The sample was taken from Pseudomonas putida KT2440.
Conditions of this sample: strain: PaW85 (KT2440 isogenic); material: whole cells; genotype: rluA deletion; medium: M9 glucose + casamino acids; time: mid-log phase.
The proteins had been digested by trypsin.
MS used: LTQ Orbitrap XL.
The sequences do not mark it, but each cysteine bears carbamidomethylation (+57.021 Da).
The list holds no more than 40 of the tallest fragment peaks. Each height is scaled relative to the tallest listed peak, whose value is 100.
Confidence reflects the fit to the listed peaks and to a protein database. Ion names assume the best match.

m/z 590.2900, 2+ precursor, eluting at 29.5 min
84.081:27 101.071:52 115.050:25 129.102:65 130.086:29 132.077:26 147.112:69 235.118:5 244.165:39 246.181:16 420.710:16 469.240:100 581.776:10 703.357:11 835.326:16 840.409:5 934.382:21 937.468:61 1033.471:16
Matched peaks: 147.112: y1+; 246.181: y2+; 703.357: y6+; 840.409: y7+; 420.710: y7++; 937.468: y8+; 469.240: y8++; 115.050: b2+; 835.326: b8+; 1033.471: b10+; 129.102: y1-H2O+; 130.086: y1-NH3+; 581.776: precursor-NH3++; 235.118: int(PH); 84.081: immonium K-NH3; 101.071: immonium Q
ID: GGQPHQDDVVK
Certainty: almost certain
Close rivals: none
Modifications: none
Chemical formula: C49H78N16O18
Calculated monoisotopic mass: 1178.5680 Da
Share of listed intensity explained: 86%
Cleavages seen: 7 of 10
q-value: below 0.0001
Source protein: Uncharacterized protein (PP_3699, Q88GM2)
Position in protein: 415-425
Organism: Pseudomonas putida
Residues whose order the peaks leave open: Q6-D8